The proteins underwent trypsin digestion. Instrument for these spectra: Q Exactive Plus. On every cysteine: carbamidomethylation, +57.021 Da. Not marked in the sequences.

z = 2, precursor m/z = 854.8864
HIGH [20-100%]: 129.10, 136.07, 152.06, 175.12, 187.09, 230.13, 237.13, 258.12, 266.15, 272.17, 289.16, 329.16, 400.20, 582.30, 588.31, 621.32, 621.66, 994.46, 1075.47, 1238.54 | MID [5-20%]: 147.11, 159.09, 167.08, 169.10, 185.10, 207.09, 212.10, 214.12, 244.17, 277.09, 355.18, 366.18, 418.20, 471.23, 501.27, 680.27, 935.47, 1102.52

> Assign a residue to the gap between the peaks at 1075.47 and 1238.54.
For a gap of 163.07, the match is tyrosine (Y), with residue mass 163.06.

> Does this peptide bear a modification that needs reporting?
No reportable modification.

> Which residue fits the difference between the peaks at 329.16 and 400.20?
Observed difference: 71.04. Matching residue: alanine (A). Residue mass: 71.04.

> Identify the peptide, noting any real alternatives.
  AWAAAYGNNSDGIENR | 99%

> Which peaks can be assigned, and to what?
159.09 → immonium W
175.12 → y1
214.12 → int(AAA)
230.13 → a2
258.12 → b2
289.16 → y2
329.16 → b3
400.20 → b4
418.20 → y3
471.23 → b5
588.31 → y5
1075.47 → y10
1238.54 → y11

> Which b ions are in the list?
b2, b3, b4 and b5.

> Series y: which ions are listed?
y1, y2, y3, y5, y10 and y11.

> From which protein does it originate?
Zinc finger Y-chromosomal protein (ZFY, P08048), residues 355 to 370 (not unique: other genes encoding it, 1).

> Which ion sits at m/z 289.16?
The identity of the m/z 289.16 peak is y2: the last 2 residues (NR), charge 1+.